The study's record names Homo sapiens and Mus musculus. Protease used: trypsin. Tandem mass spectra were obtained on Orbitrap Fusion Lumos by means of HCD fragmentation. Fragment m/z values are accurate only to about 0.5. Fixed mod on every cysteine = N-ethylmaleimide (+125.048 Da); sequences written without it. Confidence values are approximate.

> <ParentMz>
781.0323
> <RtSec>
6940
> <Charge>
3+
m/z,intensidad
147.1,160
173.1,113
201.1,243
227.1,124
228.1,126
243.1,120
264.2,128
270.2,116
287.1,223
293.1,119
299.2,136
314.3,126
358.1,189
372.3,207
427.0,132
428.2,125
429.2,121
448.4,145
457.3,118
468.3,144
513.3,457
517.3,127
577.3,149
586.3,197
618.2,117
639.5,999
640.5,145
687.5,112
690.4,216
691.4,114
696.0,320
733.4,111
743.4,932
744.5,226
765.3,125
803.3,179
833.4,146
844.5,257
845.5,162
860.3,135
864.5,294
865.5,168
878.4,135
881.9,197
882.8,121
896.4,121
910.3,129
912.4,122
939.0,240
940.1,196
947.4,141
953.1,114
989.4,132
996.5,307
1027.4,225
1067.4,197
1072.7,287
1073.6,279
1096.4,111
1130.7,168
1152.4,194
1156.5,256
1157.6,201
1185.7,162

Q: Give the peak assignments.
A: y1 +K 147.1 | y4 +LQE 517.3 | y6 +PE 743.4 | y6^2 372.3 | y7 +T 844.5 | y9 +LC 1185.7 | b6 733.4 | b7 +M 864.5 | b8 +Y 1027.4 | b9 +E 1156.5 | b2-H2O 227.1 | y6 M+1 744.5 | y7 M+1 845.5 | b7 M+1 865.5 | b9 M+1 1157.6

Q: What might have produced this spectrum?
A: FPLM(+15.99)LDMYELCTPELQEK
Match confidence: probable, 95%
Competing matches: none found

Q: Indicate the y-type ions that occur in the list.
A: y1, y4, y6, y7 and y9.

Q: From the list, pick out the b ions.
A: b6, b7, b8 and b9.